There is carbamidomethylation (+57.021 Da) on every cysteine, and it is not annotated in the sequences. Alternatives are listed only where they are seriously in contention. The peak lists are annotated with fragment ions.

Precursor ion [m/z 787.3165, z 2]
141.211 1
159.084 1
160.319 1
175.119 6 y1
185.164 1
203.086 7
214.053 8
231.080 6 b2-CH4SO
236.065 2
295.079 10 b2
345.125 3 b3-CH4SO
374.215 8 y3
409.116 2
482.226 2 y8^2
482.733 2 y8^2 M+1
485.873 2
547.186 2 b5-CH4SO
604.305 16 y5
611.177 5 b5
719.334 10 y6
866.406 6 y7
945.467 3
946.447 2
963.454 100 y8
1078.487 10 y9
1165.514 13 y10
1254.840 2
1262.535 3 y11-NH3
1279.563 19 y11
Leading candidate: M[Oxidation]M[Oxidation]NSDPFDTEAQR
Probability: 99%
Alternatives: -
PTMs: oxidation on M1 and oxidation on M2; Elemental formula: C62H96N18O26S2; Matched intensity: 87%; Residues whose order the peaks leave open: T9-E10, A11-Q12

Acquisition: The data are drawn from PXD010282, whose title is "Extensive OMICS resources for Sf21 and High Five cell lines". Species listed for the study: Spodoptera frugiperda and Trichoplusia ni. The sample: strain: High Five; material: cells; extract: tryptic peptides, high pH reversed-phase prefractionated; method: MaxQuant Andromeda peak list, HCD FTMS. Proteins were subjected to digestion with trypsin. Fragment m/z values are singly charged equivalents where a charge could be assigned, and as recorded otherwise.